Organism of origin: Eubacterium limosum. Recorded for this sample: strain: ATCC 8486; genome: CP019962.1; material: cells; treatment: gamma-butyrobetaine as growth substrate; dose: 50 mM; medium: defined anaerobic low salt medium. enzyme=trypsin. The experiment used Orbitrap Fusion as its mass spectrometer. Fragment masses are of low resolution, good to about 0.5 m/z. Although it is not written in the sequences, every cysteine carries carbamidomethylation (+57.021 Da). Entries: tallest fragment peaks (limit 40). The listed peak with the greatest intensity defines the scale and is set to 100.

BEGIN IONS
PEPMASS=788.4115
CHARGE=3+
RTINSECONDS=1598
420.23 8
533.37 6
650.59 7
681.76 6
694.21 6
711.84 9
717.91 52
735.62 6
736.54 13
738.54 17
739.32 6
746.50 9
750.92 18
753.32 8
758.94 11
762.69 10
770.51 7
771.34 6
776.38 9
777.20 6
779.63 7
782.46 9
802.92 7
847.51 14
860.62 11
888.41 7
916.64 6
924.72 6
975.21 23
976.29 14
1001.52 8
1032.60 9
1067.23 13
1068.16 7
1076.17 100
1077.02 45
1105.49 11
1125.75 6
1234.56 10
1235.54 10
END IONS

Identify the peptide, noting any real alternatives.
IVSDTKDELKEEETNVITTAK
Reliability: confident, 99%

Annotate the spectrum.
| m/z | ion |
|---|---|
| 420.23 | y4 |
| 533.37 | y5 |
| 650.59 | y17^3 |
| 681.76 | y12^2 |
| 694.21 | b12^2 |
| 717.91 | y19^3 |
| 738.54 | y13^2 |
| 746.50 | y7 |
| 750.92 | y20^3 |
| 758.94 | b13^2 |
| 782.46 | prec-H2O^3 |
| 802.92 | y14^2 |
| 847.51 | y8 |
| 860.62 | y15^2 |
| 888.41 | b8 |
| 924.72 | y16^2 |
| 975.21 | y17^2 |
| 1001.52 | b9 |
| 1032.60 | y18^2 |
| 1067.23 | y19-H2O^2 |
| 1076.17 | y19^2 |
| 1105.49 | y10 |
| 1125.75 | y20^2 |
| 1234.56 | y11 |

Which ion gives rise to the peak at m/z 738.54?
That's y13^2 at m/z 738.54, in other words the last 13 residues (LKEEETNVITTAK), charge 2+.